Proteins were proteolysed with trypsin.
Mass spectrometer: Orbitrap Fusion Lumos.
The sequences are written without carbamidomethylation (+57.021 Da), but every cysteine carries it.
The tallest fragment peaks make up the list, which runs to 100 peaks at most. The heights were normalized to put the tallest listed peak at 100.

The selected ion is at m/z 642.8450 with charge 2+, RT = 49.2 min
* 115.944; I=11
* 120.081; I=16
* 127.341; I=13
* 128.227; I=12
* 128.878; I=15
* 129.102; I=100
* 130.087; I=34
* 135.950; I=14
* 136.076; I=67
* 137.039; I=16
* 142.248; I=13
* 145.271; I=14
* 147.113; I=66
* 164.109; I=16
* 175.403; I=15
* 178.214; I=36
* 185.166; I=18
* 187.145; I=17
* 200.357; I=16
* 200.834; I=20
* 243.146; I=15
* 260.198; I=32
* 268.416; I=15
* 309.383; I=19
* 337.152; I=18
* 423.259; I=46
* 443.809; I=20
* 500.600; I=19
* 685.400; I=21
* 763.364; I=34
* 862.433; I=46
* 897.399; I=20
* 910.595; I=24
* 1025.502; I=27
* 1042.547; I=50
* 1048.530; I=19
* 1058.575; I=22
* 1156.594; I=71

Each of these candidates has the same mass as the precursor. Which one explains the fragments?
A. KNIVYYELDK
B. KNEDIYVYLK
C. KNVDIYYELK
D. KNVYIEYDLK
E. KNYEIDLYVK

Answer: B, KNEDIYVYLK. Matched b and y ions: 4 for A, 10 for B, 6 for C, 6 for D and 5 for E.

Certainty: high, 99%
Ion assignments: 129.102 is y1-H2O, 130.087 is y1-NH3, 136.076 is imm. Y, 147.113 is y1, 243.146 is b2, 260.198 is y2, 423.259 is y3, 685.400 is y5, 763.364 is b6, 862.433 is b7, 1025.502 is b8, 1042.547 is y8, 1156.594 is y9